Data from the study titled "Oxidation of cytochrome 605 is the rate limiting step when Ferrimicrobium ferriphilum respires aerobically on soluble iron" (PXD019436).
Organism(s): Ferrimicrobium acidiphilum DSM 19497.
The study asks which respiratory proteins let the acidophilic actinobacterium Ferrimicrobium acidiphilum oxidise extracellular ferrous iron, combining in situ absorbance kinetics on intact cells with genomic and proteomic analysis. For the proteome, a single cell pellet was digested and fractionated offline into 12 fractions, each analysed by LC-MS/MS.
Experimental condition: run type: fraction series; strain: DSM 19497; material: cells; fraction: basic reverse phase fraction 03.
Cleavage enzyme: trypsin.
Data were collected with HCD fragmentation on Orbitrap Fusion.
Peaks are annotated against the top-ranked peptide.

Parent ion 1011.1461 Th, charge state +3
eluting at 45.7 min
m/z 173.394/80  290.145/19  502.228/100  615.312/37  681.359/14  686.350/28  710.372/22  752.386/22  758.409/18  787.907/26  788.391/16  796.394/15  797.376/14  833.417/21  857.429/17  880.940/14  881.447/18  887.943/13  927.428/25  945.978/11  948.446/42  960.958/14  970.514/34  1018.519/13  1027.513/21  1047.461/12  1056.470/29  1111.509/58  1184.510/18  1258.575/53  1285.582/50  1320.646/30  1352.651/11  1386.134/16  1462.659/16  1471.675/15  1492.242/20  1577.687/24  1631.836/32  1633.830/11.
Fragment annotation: 290.15 -> y2 +DR, 502.23 -> y4 +PD, 615.31 -> y5 +L, 686.35 -> y6 +A, 833.42 -> y7 +F, 948.45 -> y8 +D, 1111.51 -> y9 +Y, 1258.58 -> y10 +F, 1462.66 -> y12 +GF, 1577.69 -> y13 +D, 1386.13 -> y25 2+, 857.43 -> b8, 970.51 -> b9 +I, 960.96 -> b18 2+
Best candidate: LFPGAHYAIGPTTQDGFFYDFALPDDR, high, 99%
Explained intensity: 46%; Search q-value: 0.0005; Source protein: Threonine--tRNA ligase (thrZ, A0A0D8FXE8); Protein's organism: Ferrimicrobium acidiphilum; Precursor neutral mass: 3030.416 Da; Stretches of unproven order: L1-F2, P3-A8, G10-Q14, G16-F17, P24-D25, D26-R27